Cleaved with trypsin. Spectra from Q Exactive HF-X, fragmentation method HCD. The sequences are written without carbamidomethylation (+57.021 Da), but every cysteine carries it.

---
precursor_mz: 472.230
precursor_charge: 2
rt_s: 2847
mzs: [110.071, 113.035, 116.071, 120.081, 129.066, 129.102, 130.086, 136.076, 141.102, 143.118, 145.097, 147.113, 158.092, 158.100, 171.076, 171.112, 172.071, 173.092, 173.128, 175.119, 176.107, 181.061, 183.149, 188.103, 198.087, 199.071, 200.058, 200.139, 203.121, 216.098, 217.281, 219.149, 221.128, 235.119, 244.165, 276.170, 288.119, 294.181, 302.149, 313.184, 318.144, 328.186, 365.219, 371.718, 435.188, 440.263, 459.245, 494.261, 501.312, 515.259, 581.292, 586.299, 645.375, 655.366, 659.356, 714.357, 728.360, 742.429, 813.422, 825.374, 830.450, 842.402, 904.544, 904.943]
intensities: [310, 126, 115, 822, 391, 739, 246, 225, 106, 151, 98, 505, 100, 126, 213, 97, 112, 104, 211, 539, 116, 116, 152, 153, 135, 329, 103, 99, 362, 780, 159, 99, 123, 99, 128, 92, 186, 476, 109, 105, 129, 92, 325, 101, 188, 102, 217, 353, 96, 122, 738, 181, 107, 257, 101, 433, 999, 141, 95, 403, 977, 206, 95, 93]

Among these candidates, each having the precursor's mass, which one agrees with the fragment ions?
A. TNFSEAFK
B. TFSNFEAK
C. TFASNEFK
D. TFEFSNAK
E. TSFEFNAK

A = TNFSEAFK. Matched b and y ions stand at 8 for A, 3 for B, 3 for C, 2 for D and 2 for E.

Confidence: 99%
Marked peaks:
| m/z | ion |
|---|---|
| 728.36 | y(6) |
| 120.08 | imm. F |
| 216.10 | b(2) |
| 129.10 | y(1)-H2O |
| 581.29 | y(5) |
| 147.11 | y(1) |
| 294.18 | y(2) |
| 825.37 | y(7)-NH3 |
| 494.26 | y(4) |
| 199.07 | b(2)-NH3 |
| 365.22 | y(3) |
| 130.09 | y(1)-NH3 |
| 842.40 | y(7) |
| 435.19 | internal FSEA |
| 288.12 | internal SEA |
| 188.10 | a(2) |
| 198.09 | b(2)-H2O |
| 276.17 | y(2)-H2O |